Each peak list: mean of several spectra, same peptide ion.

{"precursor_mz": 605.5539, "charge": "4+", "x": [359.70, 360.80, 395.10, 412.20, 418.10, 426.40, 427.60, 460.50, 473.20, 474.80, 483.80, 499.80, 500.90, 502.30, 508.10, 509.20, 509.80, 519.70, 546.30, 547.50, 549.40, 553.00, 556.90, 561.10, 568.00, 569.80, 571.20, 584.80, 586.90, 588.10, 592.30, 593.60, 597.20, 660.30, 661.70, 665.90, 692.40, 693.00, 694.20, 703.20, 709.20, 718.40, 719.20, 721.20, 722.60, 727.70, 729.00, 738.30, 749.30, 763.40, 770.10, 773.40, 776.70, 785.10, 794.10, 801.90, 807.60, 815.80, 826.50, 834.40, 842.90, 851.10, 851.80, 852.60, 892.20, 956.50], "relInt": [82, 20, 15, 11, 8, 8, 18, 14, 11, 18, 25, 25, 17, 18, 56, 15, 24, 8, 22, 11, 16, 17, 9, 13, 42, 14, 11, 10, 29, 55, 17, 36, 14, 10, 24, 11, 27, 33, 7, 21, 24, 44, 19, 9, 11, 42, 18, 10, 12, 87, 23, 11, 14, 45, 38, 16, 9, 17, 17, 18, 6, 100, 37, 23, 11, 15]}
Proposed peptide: MYKEEGLNAFYKGVAPLWM(ox)R - 99%
Modified residues: oxidation on M19 | Calculated mass: 2418.1864 Da | Matched intensity: 37%
Fragment ions: y19 3+ 763.40, y5 2+ 359.70, y3 508.10, y13 2+ 785.10, y5 718.40, y12 2+ 727.70, b15 3+ 568.00, b15 2+ 851.80, y11 2+ 692.40, b10 2+ 592.30, b14 2+ 815.80, a3 or y6 2+ 395.10, y3 isotope 509.20, b17 2+ 956.50, b6 738.30, b6-NH3 721.20, b7 2+ 426.40

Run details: Source organism: Rattus norvegicus. The method of fragmentation was CID. Fragment m/z values are accurate only to about 0.5.